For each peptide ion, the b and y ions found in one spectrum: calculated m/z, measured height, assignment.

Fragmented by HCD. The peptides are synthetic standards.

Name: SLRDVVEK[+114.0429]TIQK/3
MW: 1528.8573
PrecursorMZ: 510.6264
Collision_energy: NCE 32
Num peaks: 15
147.113 58 y1
201.123 25 b2
275.171 20 y2
366.224 5 y5(2+)
388.255 12 y3
472.251 37 b4
480.280 7 y7(2+)
489.303 35 y4
571.320 100 b5
665.378 9 y10(2+)
670.388 67 b6
731.441 32 y5
799.431 31 b7
860.484 38 y6
959.552 8 y7

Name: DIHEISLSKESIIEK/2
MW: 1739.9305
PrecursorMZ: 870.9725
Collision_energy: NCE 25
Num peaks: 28
147.113 15 y1
276.155 32 y2
366.177 59 b3
389.239 29 y3
467.266 7 y8(2+)
495.220 90 b4
589.356 20 y5
608.304 68 b5
620.314 7 b11(2+)
676.856 12 b12(2+)
695.336 15 b6
718.398 10 y6
756.917 100 y13(2+)
797.920 41 b14(2+)
808.420 7 b7
813.459 34 y14(2+)
846.493 15 y7
895.452 12 b8
933.525 41 y8
1023.547 10 b9
1046.609 27 y9
1133.641 83 y10
1152.589 15 b10
1246.725 49 y11
1352.706 10 b12
1375.768 32 y12
1465.790 20 b13
1594.832 12 b14

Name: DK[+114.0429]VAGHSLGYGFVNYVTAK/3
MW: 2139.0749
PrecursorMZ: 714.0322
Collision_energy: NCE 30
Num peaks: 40
147.113 23 y1
218.150 23 y2
319.198 56 y3
348.190 4 y6(2+)
358.172 34 b2
361.683 12 b6(2+)
405.199 28 b7(2+)
418.266 27 y4
457.241 26 b3
461.741 9 b8(2+)
471.258 7 y8(2+)
490.251 15 b9(2+)
528.278 10 b4
571.783 13 b10(2+)
581.329 30 y5
585.299 7 b5
600.294 20 b11(2+)
673.828 17 b12(2+)
695.372 93 y6
722.358 13 b6
723.362 13 b13(2+)
778.399 14 y14(2+)
780.384 6 b14(2+)
794.441 78 y7
806.910 13 y15(2+)
809.390 13 b7
842.428 38 y16(2+)
861.915 7 b15(2+)
891.962 60 y17(2+)
922.474 14 b8
941.509 34 y8
979.496 23 b9
998.531 100 y9
1142.559 12 b10
1161.594 24 y10
1199.580 16 b11
1218.615 48 y11
1331.699 10 y12
1346.649 7 b12
1418.731 14 y13

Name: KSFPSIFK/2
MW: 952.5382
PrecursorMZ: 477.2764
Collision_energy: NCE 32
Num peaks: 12
147.113 36 y1
216.134 6 b2
294.181 51 y2
363.203 9 b3
407.265 15 y3
494.297 14 y4
547.287 10 b5
591.350 100 y5
660.372 11 b6
738.419 40 y6
807.440 10 b7
825.451 99 y7

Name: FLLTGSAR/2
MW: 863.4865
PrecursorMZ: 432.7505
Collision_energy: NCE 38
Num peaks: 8
175.119 16 y1
246.156 2 y2
261.160 26 b2
333.188 2 y3
390.210 25 y4
491.257 67 y5
604.341 100 y6
717.425 12 y7

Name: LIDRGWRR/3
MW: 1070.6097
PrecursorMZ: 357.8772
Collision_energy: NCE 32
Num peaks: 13
175.119 100 y1
227.175 4 b2
287.664 33 y4(2+)
331.220 2 y2
342.202 2 b3
365.715 31 y5(2+)
371.206 6 b6(2+)
423.228 23 y6(2+)
449.256 8 b7(2+)
479.770 44 y7(2+)
498.303 2 b4
574.321 6 y4
741.404 2 b6

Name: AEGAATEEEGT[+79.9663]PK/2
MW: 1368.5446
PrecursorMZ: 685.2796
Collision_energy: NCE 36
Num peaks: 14
147.113 18 y1
201.087 74 b2
244.166 59 y2
258.108 100 b3
329.146 19 b4
425.180 4 y3
482.201 18 y4
611.244 17 y5
740.286 21 y6
869.329 23 y7
970.377 48 y8
1041.414 36 y9
1112.451 8 y10
1169.472 24 y11